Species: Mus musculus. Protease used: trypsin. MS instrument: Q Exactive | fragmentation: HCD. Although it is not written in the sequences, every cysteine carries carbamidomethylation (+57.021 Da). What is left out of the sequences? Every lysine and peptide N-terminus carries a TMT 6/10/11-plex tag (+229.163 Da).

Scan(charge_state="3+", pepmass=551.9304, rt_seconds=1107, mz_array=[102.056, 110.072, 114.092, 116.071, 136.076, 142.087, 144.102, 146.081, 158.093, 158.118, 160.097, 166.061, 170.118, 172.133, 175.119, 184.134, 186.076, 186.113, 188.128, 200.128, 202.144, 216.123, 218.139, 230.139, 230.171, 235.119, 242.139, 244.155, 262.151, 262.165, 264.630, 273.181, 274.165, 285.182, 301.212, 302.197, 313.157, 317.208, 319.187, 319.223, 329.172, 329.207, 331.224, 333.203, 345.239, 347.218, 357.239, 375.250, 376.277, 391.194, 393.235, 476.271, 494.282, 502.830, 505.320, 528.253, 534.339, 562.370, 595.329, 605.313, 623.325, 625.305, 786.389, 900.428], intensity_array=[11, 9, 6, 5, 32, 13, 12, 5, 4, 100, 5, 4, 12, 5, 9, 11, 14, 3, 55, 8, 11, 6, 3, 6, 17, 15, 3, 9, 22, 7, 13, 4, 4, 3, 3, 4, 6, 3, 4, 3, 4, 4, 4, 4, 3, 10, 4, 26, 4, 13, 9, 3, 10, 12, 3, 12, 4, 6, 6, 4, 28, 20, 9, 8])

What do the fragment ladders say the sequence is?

The precursor's neutral mass is 1652.769 Da, given m/z 551.9304 and charge 3+.

y-ion ladder, read starting at the C-terminus, from H2O plus a proton (19.018):
y1 175.119: +156.101 = R
y2 262.151: +87.032 = S
y3 391.194: +129.043 = E
y4 528.253: +137.059 = H
y5 625.305: +97.052 = P
Last y ion to MH+: 1028.47 = a gap, left open

b series (read from the N-terminus; start 1.007, a proton):
b1 393.235: +392.228 = Y with the terminal +229.16
b2 494.282: +101.047 = T
b3 623.325: +129.043 = E
b4 786.389: +163.064 = Y
b5 900.428: +114.039 = N

Given the precursor mass, the b ion at 900.428 and the y ion at 625.305 break bonds that are 129.05 apart: E

This spectrum was matched to YTEYNEPHESR, which has a computed mass of 1652.763 Da.

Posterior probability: 0.99
Annotated peaks: [(102.056, "immonium E"), (110.072, "immonium H"), (136.076, "immonium Y"), (158.093, "y1-NH3+"), (175.119, "y1+"), (230.171, "cleaved tag"), (262.151, "y2+"), (264.630, "y4++"), (313.157, "y5++"), (391.194, "y3+"), (393.235, "b1+"), (476.271, "b2-H2O+"), (494.282, "b2+"), (528.253, "y4+"), (595.329, "a3+"), (605.313, "b3-H2O+"), (623.325, "b3+"), (625.305, "y5+"), (786.389, "b4+"), (900.428, "b5+")]